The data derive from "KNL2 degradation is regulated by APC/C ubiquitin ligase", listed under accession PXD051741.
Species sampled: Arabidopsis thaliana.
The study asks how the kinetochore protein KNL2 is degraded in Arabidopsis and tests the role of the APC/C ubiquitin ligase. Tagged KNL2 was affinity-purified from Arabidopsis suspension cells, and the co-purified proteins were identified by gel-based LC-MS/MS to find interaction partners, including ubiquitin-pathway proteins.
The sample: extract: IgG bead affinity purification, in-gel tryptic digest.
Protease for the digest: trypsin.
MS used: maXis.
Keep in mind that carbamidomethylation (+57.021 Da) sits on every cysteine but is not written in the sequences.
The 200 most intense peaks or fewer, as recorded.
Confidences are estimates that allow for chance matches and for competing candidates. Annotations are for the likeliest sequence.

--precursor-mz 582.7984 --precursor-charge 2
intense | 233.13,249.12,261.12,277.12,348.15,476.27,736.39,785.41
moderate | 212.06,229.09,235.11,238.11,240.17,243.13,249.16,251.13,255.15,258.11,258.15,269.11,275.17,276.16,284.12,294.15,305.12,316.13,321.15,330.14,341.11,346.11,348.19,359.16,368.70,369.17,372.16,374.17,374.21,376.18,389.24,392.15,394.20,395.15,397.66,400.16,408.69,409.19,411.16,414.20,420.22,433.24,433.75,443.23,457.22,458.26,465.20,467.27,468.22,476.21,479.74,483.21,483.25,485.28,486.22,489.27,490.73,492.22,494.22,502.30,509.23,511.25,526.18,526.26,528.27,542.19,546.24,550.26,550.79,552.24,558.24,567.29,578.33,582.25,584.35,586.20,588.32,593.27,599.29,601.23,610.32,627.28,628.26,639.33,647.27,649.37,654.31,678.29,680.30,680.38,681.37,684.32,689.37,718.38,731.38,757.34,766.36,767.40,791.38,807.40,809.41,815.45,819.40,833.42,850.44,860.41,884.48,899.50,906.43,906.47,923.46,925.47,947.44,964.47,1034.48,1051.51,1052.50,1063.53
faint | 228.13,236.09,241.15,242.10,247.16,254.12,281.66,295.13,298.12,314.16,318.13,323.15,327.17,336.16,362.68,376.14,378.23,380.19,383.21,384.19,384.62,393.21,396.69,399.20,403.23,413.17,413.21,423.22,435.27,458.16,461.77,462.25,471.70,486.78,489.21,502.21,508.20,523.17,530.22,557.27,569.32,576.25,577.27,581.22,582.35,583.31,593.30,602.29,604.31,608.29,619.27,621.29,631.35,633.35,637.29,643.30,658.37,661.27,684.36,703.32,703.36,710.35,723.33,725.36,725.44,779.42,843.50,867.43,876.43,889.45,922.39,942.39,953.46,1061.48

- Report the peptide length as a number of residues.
  10 amino acid residues.

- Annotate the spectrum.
  276.16 y(2) +EK, 389.24 y(3) +L, 476.27 y(4) +S, 639.33 y(5) +Y, 736.39 y(6) +P, 368.70 y(6)++, 850.44 y(7) +N, 964.47 y(8) +N, 1051.51 y(9) +S, 526.26 b(5), 889.45 b(8) +YSL, 258.15 y(2)-H2O, 458.26 y(4)-H2O, 718.38 y(6)-H2O, 833.42 y(7)-NH3, 947.44 y(8)-NH3, 1034.48 y(9)-NH3, 509.23 b(5)-NH3, 298.12 SNN-H2O internal, 316.13 SNN internal, 330.14 PYS-H2O internal, 348.15 PYS internal, 489.21 NNPY internal, 1052.50 y(9) isotope

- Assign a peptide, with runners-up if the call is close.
  LSNNPYSLEK
Confidence: firm, 99%